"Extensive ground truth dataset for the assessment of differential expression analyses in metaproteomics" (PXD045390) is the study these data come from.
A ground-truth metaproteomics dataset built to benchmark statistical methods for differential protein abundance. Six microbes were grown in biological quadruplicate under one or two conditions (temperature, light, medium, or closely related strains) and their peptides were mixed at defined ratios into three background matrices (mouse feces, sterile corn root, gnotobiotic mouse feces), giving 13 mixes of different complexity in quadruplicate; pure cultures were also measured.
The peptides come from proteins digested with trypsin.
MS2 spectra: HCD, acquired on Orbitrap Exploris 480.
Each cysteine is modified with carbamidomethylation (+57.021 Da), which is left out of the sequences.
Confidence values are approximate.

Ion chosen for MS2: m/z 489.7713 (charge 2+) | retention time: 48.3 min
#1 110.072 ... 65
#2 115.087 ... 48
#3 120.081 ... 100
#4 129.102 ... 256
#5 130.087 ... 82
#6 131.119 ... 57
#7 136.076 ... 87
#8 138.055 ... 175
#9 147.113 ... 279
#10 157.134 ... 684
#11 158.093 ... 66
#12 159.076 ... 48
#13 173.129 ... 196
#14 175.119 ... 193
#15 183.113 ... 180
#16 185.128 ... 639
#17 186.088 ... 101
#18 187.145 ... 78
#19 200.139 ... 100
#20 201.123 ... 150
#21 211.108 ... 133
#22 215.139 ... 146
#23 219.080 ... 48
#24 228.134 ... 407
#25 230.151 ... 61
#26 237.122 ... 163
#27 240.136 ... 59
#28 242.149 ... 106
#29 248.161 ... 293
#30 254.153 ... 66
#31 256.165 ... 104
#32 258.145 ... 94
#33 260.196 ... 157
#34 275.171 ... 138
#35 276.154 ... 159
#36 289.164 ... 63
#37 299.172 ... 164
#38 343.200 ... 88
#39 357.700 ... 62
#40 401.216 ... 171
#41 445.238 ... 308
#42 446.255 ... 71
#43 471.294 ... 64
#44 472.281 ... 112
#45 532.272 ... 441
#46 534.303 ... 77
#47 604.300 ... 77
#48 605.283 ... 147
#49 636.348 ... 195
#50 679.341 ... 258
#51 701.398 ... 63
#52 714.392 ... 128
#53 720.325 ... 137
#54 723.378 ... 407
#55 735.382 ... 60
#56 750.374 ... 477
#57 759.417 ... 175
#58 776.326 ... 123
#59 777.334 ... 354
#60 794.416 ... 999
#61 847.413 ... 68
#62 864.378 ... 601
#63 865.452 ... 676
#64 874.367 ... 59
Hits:
- IAASGQLYR	almost certain, 99%
Elemental formula: C43H71N13O13; Theoretical neutral mass: 977.5294 Da; Cleavages seen: 5 of 8; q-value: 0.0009
Peak annotations: immonium Y at 136.076 | a2 at 157.134 | y1-NH3 at 158.093 | y1 at 175.119 | b2 at 185.128 | b3 at 256.165 | b4 at 343.200 | y5 at 636.348 | y6 at 723.378 | y7 at 794.416 | y8 at 865.452
Likely interfering peptide: LNAFSPNSK, 2+, precursor 489.25. Ions: y1 at 147.113 | b2 at 228.134 | b3 at 299.172 | y4 at 445.238 | y5 at 532.272 | y6 at 679.341 | y7 at 750.374